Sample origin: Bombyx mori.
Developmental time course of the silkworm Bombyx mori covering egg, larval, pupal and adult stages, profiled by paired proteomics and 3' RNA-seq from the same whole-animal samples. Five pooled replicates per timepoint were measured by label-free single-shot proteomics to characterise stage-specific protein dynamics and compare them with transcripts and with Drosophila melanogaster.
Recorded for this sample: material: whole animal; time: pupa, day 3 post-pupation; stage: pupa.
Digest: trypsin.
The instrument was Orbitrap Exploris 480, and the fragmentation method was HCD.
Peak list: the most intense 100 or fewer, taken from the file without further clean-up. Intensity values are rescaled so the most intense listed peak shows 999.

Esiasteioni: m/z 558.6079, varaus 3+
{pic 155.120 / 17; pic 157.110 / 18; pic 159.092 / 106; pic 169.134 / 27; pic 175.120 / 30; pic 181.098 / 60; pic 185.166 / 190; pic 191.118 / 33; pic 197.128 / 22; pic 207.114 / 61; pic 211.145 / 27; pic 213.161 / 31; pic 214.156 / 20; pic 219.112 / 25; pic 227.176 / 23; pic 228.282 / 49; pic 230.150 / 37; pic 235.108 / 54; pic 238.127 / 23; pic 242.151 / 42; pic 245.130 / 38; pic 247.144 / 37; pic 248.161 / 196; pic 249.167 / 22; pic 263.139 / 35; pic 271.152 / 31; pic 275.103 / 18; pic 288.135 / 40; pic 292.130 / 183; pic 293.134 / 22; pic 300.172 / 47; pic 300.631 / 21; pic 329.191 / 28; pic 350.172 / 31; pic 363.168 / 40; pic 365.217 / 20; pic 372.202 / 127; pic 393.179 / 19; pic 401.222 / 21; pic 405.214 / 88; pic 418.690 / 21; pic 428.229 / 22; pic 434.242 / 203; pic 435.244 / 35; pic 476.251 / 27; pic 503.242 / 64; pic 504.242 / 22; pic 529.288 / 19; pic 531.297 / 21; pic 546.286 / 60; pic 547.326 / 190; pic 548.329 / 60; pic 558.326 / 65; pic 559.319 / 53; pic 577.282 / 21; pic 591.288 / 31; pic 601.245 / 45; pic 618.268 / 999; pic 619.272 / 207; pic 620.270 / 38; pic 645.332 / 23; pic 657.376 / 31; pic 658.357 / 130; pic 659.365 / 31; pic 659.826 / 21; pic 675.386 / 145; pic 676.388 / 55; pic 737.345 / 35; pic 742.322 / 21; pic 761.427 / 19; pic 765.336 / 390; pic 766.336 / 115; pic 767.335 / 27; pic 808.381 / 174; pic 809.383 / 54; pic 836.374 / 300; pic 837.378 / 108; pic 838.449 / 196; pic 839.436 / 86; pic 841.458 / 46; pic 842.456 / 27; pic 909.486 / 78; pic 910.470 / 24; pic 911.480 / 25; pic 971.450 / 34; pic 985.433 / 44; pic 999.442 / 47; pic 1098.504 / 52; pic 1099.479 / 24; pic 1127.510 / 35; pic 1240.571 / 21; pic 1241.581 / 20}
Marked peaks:
  248.161 y2 +TK
  434.242 y3 +W
  547.326 y4 +L
  675.386 y5 +Q
  838.449 y6 +Y
  909.486 y7 +A
  271.152 b2 +RN
  372.202 b3 +T
  503.242 b4 +M
  618.268 b5 +D
  765.336 b6 +F
  836.374 b7 +A
  418.690 b7++
  999.442 b8 +Y
  1127.510 b9 +Q
  1240.571 b10 +L
  230.150 y2-H2O
  657.376 y5-H2O
  658.357 y5-NH3
  329.191 y5-H2O++
  601.245 b5-NH3
  300.631 b5-H2O++
  737.345 a6
  808.381 a7
  971.450 a8
  191.118 int FA-CO
  207.114 int AY-CO
  214.156 int QL-CO
  219.112 int FA
  235.108 int AY
  242.151 int QL
  288.135 int WT
  292.130 int YQ
  300.172 int LW
  363.168 int AYQ
  401.222 int LWT
  405.214 int YQL
  428.229 int QLW
  476.251 int AYQL
  159.092 imm W
  249.167 y2 M+1
  293.134 int YQ M+1
  435.244 y3 M+1
  504.242 b4 M+1
  548.329 y4 M+1
  619.272 b5 M+1
  620.270 b5 M+2
  659.365 y5-NH3 M+1
  676.388 y5 M+1
  766.336 b6 M+1
  767.335 b6 M+2
  809.383 a7 M+1
  837.378 b7 M+1
  1241.581 b10 M+1
Proposed peptides: {"RNTMDFAYQLWTK": "very high, 99%"}
Modified residues: none
Monoisotopic mass: 1672.8032 Da
Precursor error: -0.8 ppm
Residues whose order the peaks leave open: R1-N2, T12-K13